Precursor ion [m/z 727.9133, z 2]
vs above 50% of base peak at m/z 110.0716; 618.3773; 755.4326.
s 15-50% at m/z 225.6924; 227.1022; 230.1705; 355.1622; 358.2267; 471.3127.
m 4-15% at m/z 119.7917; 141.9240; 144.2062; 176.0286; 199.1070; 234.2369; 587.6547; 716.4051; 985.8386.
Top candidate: [TMT6plex]-QLFHPEQLIT (prob. 45%)
Observed mass: 1453.812 Da
Identified fragments: 358.2267: b1, 471.3127: b2, 618.3773: b3, 755.4326: b4, 199.1070: int(PE-28), 227.1022: int(PE), 355.1622: int(PEQ), 110.0716: imm H, 230.1705: tag ion

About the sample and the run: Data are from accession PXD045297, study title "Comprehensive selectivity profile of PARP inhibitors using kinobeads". The sample is from Homo sapiens. Kinobeads competition pull-down with PARP inhibitors (olaparib, talazoparib, niraparib) in a lysate mix of human cell lines and placenta, in a 9-point dose-response with TMT quantification. The aim is to find kinase off-targets of each inhibitor. Peptides were produced with trypsin as the protease.